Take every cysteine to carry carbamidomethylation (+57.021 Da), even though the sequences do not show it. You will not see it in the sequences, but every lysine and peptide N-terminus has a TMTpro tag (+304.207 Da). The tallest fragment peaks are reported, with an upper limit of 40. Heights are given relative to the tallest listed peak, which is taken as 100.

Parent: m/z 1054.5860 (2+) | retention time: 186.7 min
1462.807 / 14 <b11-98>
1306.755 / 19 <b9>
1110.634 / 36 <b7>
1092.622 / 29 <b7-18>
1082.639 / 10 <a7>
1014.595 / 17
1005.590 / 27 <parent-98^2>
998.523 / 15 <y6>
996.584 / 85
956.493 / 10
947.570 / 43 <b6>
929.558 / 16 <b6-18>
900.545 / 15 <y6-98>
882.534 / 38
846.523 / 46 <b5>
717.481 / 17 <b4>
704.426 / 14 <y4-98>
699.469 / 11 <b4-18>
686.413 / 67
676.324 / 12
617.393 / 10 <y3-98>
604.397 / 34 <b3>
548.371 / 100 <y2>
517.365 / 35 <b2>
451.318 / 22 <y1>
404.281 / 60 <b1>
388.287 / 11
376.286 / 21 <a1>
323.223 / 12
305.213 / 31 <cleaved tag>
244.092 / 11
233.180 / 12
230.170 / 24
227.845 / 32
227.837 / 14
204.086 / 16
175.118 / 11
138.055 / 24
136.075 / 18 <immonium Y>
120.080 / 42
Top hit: VLSLETYPVSS(ph)PK [85%]
PTMs: phosphorylation on S11 | Precursor error: +5.3 ppm | Explained intensity: 60% | Bonds covered: 10 of 12 | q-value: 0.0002 | Source protein: Polyamine-transporting ATPase 13A3 (ATP13A3, Q9H7F0) | Neutral mass: 2107.157 Da | Residues the ladder does not order: P8-V9, S10-S11

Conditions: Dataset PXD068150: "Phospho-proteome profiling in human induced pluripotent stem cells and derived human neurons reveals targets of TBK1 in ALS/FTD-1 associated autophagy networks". The sample was sourced from Homo sapiens. Conditions of this sample: method: TMTpro 18-plex, Orbitrap HCD MS2. The protease used was trypsin. Fragmentation used: HCD.